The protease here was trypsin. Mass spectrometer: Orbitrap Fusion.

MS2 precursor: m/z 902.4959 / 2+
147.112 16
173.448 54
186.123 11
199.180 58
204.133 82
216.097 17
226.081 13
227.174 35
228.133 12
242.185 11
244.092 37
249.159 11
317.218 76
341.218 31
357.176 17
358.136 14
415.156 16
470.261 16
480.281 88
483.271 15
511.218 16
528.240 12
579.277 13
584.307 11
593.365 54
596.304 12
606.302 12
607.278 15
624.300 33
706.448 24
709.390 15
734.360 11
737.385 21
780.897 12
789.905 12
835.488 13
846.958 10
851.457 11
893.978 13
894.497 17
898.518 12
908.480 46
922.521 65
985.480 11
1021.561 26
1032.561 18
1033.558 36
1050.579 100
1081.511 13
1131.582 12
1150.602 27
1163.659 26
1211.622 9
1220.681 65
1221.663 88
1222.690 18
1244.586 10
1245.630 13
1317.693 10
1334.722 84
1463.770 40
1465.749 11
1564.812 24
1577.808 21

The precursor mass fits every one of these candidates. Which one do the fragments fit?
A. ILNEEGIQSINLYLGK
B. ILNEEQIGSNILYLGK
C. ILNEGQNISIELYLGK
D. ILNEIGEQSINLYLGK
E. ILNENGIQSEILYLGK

Answer: E, ILNENGIQSEILYLGK. How many b and y ions does each candidate match? 12 for A, 13 for B, 14 for C, 13 for D and 19 for E.

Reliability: 99%
Fragment matches: 147.112 [y_1], 186.123 [y_2-H2O], 199.180 [a_2], 204.133 [y_2], 216.097 [QS internal], 226.081 [NE-H2O internal], 227.174 [b_2], 228.133 [LN internal], 244.092 [NE internal], 317.218 [y_3], 341.218 [b_3], 357.176 [LNE internal], 358.136 [NEN internal], 415.156 [NENG internal], 470.261 [b_4], 480.281 [y_4], 584.307 [b_5], 593.365 [y_5], 624.300 [b_6-NH3], 706.448 [y_6], 737.385 [b_7-NH3], 780.897 [y_14-NH3++], 835.488 [y_7], 893.978 [parent-NH3++], 922.521 [y_8], 1032.561 [y_9-H2O], 1033.558 [y_9-NH3], 1050.579 [y_9], 1081.511 [b_10-NH3], 1163.659 [y_10], 1211.622 [b_11], 1220.681 [y_11], 1317.693 [y_12-NH3], 1334.722 [y_12], 1463.770 [y_13], 1577.808 [y_14]